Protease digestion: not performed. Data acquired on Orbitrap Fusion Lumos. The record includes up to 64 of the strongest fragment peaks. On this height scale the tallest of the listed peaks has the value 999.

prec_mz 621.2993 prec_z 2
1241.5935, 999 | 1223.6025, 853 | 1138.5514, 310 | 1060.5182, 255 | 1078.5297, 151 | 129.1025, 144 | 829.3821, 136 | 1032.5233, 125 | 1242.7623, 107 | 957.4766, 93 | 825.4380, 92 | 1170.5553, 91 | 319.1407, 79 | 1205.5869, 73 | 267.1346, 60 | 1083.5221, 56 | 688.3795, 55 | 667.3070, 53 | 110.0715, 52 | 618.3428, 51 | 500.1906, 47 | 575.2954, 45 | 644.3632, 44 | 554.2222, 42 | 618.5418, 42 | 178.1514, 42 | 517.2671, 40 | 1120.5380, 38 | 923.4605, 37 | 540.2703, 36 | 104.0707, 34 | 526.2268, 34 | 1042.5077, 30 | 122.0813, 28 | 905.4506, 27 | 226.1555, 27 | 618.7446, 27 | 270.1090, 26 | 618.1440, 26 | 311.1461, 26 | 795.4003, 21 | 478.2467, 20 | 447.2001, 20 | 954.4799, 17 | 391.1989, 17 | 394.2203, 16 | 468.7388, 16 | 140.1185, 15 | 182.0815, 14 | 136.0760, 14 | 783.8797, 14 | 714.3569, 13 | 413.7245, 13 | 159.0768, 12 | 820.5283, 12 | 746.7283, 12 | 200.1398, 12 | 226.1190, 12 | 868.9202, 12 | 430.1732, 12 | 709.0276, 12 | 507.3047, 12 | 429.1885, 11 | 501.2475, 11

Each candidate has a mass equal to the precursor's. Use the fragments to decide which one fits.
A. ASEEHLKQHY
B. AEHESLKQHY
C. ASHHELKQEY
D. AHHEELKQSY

A (ASEEHLKQHY).

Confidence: secure
Fragment matches: 110.0715 [H immonium] | 136.0760 [Y immonium] | 159.0768 [b2] | 182.0815 [y1] | 270.1090 [b3-H2O] | 319.1407 [y2] | 394.2203 [internal KQH] | 429.1885 [y3-H2O] | 430.1732 [y3-NH3] | 447.2001 [y3] | 468.7388 [y7-H2O(2+)] | 507.3047 [internal HLKQ] | 526.2268 [a5] | 554.2222 [b5] | 575.2954 [y4] | 667.3070 [b6] | 688.3795 [y5] | 795.4003 [b7] | 825.4380 [y6] | 905.4506 [b8-H2O] | 923.4605 [b8] | 954.4799 [y7] | 1032.5233 [a9] | 1042.5077 [b9-H2O] | 1060.5182 [b9] | 1083.5221 [y8] | 1170.5553 [y9] | 1241.5935 [parent]